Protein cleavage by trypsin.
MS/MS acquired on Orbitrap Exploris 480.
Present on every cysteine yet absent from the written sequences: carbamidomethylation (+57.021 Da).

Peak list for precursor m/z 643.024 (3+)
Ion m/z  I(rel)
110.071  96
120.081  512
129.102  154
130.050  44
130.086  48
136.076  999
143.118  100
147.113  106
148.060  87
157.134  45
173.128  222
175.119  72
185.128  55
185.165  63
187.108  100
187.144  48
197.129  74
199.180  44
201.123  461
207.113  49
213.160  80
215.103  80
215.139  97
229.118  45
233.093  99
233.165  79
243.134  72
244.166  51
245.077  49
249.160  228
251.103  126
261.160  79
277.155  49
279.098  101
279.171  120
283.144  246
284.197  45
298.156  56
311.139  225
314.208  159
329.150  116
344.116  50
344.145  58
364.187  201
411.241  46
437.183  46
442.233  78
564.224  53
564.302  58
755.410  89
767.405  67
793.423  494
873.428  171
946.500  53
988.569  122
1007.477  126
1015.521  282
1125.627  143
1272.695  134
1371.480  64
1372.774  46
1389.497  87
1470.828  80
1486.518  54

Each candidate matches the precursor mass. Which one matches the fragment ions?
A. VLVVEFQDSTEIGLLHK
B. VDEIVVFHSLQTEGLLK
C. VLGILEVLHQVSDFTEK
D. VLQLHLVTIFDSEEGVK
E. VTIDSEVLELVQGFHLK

B; VDEIVVFHSLQTEGLLK. b and y ions matched: 2 for A, 8 for B, 2 for C, 2 for D and 3 for E.

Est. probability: 99%
Peaks accounted for:
- 110.07: immonium H
- 120.08: immonium F
- 129.10: y1-H2O+
- 130.09: y1-NH3+
- 147.11: y1+
- 187.11: a2+
- 187.14: y3++
- 215.10: b2+
- 344.15: b3+
- 988.57: y9+
- 1125.63: y10+
- 1272.70: y11+
- 1470.83: y13+